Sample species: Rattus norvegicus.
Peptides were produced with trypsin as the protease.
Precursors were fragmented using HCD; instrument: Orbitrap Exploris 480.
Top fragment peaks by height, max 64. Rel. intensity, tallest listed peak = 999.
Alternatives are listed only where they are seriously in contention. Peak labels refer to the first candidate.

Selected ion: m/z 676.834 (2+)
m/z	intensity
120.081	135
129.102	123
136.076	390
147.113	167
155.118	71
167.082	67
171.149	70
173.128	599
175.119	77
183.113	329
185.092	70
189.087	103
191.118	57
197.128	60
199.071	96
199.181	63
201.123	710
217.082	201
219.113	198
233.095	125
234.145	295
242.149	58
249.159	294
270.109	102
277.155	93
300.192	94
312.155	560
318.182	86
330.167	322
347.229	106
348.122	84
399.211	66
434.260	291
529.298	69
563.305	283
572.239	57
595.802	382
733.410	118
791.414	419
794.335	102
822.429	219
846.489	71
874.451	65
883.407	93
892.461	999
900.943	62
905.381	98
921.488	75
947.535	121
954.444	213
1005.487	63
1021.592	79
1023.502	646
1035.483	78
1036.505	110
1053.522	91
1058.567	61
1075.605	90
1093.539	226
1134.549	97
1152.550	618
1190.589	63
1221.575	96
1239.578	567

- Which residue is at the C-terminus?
  K (lysine).

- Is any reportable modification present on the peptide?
  No modification to report.

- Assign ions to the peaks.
  147.11: y1, 234.15: y2, 347.23: y3, 434.26: y4, 563.31: y5, 791.41: y7, 892.46: y8, 1023.50: y9, 1152.55: y10, 1239.58: y11, 201.12: b2, 330.17: b3, 129.10: y1-H2O, 874.45: y8-H2O, 1005.49: y9-H2O, 1221.58: y11-H2O, 183.11: b2-H2O, 312.16: b3-H2O, 173.13: a2, 189.09: int SE-CO, 199.07: int SE-H2O, 217.08: int SE, 233.10: int MT, 348.12: int SEM

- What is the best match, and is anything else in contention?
  LSEMTDLESISK
Match probability: 0.99